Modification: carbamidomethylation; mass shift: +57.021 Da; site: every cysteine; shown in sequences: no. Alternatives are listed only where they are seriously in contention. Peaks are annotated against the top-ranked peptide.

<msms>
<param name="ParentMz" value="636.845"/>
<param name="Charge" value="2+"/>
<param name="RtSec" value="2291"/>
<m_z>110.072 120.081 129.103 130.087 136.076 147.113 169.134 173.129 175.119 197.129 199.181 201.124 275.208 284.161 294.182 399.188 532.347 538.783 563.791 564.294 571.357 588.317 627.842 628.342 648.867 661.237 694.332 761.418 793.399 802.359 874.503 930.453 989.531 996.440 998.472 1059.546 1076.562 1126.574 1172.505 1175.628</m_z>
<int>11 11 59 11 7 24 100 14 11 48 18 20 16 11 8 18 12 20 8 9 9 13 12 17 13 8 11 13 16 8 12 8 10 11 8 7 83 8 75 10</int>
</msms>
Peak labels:
- 147.113: y1
- 275.208: y2
- 532.347: y4
- 761.418: y6
- 874.503: y7
- 989.531: y8
- 1076.562: y9
- 538.783: y9²⁺
- 1175.628: y10
- 588.317: y10²⁺
- 197.129: b2
- 284.161: b3
- 399.188: b4
- 998.472: b9
- 1126.574: b10
- 563.791: b10²⁺
- 129.103: y1-H2O
- 130.087: y1-NH3
- 169.134: a2
- 627.842: precursor-H2O²⁺
- 564.294: b10²⁺ isotope
- 628.342: precursor-H2O²⁺ isotope
Suggested sequence: PVSDINDKEKK
Match probability: 0.99
Also possible: none close
PTMs: none
Molecular formula: C54H93N15O20
Calculated monoisotopic mass: 1271.6721 Da
Share of listed intensity explained: 66%
Source protein: Amidophosphoribosyltransferase (PPAT, Q06203)
Residues: 213-223
Protein's organism: Homo sapiens
Measured neutral mass: 1271.675 Da
Order not fixed by the main ion series: N6-D7, K8-E9

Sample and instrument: The biological material was derived from Homo sapiens. The study follows nerve growth factor (NGF)-induced TrkA signaling over time in human neuroblastoma SH-SY5Y cells with tetracycline-inducible TrkA expression. Triple SILAC-labelled cells were stimulated with NGF for different times and analysed at the phosphoproteome, interactome and proteome level, in biological replicates. Each run mixes three time points, one per SILAC label. Experimental condition: strain: SH-SY5Y; material: cells; genotype: tetracycline-inducible TrkA expression, induced; treatment: NGF, unstimulated control (SILAC mix); method: Q Exactive, triple SILAC labelling; extract: TrkA interactome pull-down; silac time points: 0, 5, 10 min. Fragmentation by HCD.